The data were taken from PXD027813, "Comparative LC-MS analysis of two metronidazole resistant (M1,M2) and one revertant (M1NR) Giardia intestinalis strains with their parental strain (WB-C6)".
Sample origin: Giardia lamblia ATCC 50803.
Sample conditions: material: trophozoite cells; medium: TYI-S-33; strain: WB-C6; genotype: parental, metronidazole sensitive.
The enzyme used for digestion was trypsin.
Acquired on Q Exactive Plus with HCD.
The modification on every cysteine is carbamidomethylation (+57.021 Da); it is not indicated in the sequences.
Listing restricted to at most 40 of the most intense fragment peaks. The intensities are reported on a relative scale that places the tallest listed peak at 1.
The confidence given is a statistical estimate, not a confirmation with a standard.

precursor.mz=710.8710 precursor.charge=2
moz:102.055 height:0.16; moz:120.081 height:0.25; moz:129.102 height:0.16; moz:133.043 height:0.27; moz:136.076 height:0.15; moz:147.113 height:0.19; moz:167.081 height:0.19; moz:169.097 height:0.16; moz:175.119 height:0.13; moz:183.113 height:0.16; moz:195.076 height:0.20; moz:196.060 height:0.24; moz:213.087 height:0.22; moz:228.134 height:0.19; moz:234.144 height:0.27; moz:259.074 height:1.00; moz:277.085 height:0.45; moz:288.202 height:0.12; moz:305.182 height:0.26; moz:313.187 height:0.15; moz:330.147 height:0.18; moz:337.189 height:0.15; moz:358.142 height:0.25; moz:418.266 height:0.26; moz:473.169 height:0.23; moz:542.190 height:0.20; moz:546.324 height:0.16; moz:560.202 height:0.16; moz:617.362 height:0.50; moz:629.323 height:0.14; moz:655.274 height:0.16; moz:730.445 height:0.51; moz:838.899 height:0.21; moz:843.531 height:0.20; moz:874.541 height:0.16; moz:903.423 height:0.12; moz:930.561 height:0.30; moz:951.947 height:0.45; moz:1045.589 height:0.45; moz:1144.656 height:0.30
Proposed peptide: EM[+15.9949]VDSLLAQLASK
Estimated probability: 0.99
Other possibilities: none
Mods: oxidation on M2
Elemental formula: C60H105N15O22S
Monoisotopic mass: 1419.7279 Da
Precursor mass error: -0.3 ppm
Measured neutral mass: 1419.727 Da
Fragment assignments:
102.055  a1
129.102  y1-H2O
147.113  y1
213.087  b2-CH4SO
234.144  y2
259.074  b2-H2O
277.085  b2
305.182  y3
313.187  LAQ internal
358.142  b3-H2O
418.266  y4
473.169  b4-H2O
546.324  y5
560.202  b5-H2O
617.362  y6
730.445  y7
843.531  y8
930.561  y9
1045.589  y10
1144.656  y11